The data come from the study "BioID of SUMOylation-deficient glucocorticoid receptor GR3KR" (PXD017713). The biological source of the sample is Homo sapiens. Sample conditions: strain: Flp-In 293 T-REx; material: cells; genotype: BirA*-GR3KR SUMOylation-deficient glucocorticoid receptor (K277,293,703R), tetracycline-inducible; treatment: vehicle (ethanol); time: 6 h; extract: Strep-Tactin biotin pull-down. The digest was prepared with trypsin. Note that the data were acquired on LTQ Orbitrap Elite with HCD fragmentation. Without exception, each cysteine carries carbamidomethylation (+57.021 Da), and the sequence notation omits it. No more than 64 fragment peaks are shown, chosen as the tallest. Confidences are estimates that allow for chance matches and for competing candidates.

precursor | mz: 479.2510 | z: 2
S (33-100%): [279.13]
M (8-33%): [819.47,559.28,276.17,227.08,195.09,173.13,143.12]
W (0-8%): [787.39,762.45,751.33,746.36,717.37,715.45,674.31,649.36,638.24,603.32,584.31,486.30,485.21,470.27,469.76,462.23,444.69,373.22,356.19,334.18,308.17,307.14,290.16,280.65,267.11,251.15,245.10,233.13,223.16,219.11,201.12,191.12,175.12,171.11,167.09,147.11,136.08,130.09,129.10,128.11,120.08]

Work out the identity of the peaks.
ion	m/z
a2	143.12
b2	171.11
y1	175.12
y2	276.17
y4	462.23
y5	559.28
y6	674.31
y7	787.39

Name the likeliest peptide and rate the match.
GIIDPADTR
Confidence: near certain, 99%
Competing matches: none found

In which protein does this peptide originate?
Methylcrotonoyl-CoA carboxylase beta chain, mitochondrial (MCCC2, Q9HCC0), residues 530 to 538.

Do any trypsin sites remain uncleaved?
There are none.

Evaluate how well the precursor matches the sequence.
The computed m/z is 479.2536; the error is therefore -5.5 ppm.

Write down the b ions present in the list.
b2.